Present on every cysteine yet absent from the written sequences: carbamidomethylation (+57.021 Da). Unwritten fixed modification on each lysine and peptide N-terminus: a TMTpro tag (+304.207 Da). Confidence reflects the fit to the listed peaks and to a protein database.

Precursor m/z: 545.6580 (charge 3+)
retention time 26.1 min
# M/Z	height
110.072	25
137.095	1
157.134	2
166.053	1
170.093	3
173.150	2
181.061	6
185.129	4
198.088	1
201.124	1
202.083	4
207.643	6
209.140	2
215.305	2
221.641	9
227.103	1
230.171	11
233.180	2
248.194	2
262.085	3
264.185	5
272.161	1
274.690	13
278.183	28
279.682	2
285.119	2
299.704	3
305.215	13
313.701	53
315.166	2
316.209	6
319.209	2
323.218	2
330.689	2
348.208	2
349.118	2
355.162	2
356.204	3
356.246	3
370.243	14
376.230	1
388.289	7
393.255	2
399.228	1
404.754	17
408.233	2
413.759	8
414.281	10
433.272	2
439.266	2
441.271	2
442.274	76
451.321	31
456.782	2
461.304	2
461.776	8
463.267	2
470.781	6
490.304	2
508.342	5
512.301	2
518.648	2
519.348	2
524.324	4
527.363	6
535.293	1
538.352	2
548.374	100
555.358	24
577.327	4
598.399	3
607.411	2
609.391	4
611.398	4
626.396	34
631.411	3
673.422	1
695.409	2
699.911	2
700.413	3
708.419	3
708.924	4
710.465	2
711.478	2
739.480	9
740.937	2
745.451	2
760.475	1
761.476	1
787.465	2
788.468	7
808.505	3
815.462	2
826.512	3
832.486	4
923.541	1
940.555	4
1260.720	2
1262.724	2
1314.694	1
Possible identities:
1. HIALSNM[+15.9949]PK (0.99)
Chemical formula: C60[13C]14H125N15[15N]4O19S
Calculated mass: 1633.9471 Da
Intensity explained: 77%
Bonds covered: 8 of 8
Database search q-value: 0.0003
Organism: Homo sapiens
Measured neutral mass: 1633.952 Da
Order taken from the database: none
Ion assignments: 110.072 imm. H, 157.134 int IA-CO, 185.129 int IA, 201.124 int LS, 202.083 int SN, 221.641 b(1)++, 262.085 int NM[+15.9949], 272.161 int ALS, 274.690 y(2)++, 278.183 b(2)++, 305.215 cleaved tag, 313.701 b(3)++, 315.166 int LSN, 316.209 y(3)-CH4SO++, 348.208 y(3)++, 349.118 int SNM[+15.9949], 370.243 b(4)++, 404.754 b(5)-H2O++, 413.759 b(5)++, 414.281 a(1)+, 442.274 b(1)+, 451.321 y(1)+, 461.776 b(6)-H2O++, 470.781 b(6)++, 524.324 parent-CH4SO+++, 527.363 a(2)+, 535.293 b(7)-H2O++, 548.374 y(2)+, 555.358 b(2)+, 598.399 a(3)+, 626.396 b(3)+, 631.411 y(3)-CH4SO+, 695.409 y(3)+, 739.480 b(4)+, 745.451 y(4)-CH4SO+, 808.505 b(5)-H2O+, 826.512 b(5)+, 832.486 y(5)-CH4SO+, 940.555 b(6)+

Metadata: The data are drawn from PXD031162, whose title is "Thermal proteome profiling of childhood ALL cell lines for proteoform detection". Sample species: Homo sapiens. Conditions of this sample: material: cells; health: childhood B cell precursor acute lymphoblastic leukemia; extract: soluble protein after heat treatment; fraction: 57. Enzyme: trypsin. The instrument in this experiment was Q Exactive HF; ions were fragmented by HCD.